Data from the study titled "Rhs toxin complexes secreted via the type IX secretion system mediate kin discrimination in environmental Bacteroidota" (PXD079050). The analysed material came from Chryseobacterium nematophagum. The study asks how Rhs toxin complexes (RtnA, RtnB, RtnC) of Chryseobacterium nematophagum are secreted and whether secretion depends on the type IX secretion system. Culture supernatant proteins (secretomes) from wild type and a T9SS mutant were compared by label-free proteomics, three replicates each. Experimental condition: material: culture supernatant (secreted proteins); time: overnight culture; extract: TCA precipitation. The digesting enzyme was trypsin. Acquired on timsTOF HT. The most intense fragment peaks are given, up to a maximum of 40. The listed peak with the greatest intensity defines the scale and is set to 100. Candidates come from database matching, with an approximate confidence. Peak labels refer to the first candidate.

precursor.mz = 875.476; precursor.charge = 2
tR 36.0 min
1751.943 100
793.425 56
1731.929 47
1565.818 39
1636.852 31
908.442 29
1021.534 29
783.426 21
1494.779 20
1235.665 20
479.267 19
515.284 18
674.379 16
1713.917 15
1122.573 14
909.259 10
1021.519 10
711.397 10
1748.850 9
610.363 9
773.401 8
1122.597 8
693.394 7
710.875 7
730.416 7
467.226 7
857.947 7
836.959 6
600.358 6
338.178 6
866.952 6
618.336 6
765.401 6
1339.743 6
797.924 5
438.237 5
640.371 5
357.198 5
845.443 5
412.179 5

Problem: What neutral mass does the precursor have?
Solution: Subtract 1.00728 from the m/z and multiply the result by 2: 1748.937 Da.

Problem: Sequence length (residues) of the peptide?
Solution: The peptide has 16 residues.

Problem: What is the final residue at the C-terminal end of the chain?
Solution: R (arginine).

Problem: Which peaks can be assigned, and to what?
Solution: y2 +YR 338.178; y3 +E 467.226; y6 +PTK 793.425; y7 +D 908.442; y8 +L 1021.534; y9 +T 1122.573; y10 +L 1235.665; y10++ 618.336; y13 +GTT 1494.779; y14 +A 1565.818; y14++ 783.426; y15 +A 1636.852; b6 515.284; y12-NH3++ 710.875; b7-H2O 610.363; b8-H2O 711.397; p-NH3++ 866.952

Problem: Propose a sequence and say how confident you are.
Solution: IAAGTTLTLDPTKEYR
Confidence: very strong
Other possibilities: n/a

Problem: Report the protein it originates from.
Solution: T9SS C-terminal target domain-containing protein (D1631_07730, A0A3M7TGS5), residues 47 to 62; number of other genes with the same peptide: 1.

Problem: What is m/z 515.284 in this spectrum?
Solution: Peak m/z 515.284 -> b6: the first 6 residues (IAAGTT), charge 1+.